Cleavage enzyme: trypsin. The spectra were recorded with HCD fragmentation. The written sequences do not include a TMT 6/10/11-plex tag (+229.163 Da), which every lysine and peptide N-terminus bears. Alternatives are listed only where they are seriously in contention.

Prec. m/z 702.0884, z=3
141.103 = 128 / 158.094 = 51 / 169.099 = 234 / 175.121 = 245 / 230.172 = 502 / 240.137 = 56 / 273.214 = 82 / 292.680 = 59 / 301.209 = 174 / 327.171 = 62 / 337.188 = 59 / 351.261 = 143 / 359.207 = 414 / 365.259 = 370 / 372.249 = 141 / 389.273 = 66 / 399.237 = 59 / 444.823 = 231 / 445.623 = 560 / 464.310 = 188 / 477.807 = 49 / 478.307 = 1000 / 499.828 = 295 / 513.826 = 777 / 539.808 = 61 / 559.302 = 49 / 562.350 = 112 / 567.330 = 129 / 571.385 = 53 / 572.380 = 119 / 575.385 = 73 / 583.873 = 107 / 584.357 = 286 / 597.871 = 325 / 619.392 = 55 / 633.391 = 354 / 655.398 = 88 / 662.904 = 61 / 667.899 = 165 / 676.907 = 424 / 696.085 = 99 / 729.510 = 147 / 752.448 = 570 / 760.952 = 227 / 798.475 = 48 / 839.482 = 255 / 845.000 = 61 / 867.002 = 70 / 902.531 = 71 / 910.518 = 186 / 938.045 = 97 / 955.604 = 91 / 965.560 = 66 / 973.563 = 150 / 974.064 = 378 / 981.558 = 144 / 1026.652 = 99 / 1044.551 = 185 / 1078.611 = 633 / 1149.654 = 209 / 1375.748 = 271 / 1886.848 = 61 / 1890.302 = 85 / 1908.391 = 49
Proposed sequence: AAKPEAPAASPAPALGAR
Chance of being right: 0.99
PTMs: only the fixed ones | Bonds covered: 13 of 17 | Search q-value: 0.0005 | Observed mass: 2103.243 Da
Peak assignments: int AP-CO 141.10, y1-NH3 158.09, int AP 169.10, y1 175.12, whole tag 230.17, int APA 240.14, a1 273.21, y6^2+ 292.68, b1 301.21, int PAAS 327.17, int PAPA 337.19, b3^2+ 365.26, b2 372.25, y4-NH3 399.24, b5^2+ 478.31, b6^2+ 513.83, y12^2+ 539.81, b7^2+ 562.35, y6-NH3 567.33, y6 584.36, b8^2+ 597.87, b9^2+ 633.39, y7 655.40, b10-H2O^2+ 667.90, b10^2+ 676.91, p-H2O^3+ 696.09, b3 729.51, y8 752.45, b12^2+ 760.95, y9 839.48, b14^2+ 845.00, y16^2+ 867.00, y17^2+ 902.53, y10 910.52, b5 955.60, y11 981.56, b6 1026.65, y12 1078.61, y13 1149.65, y15 1375.75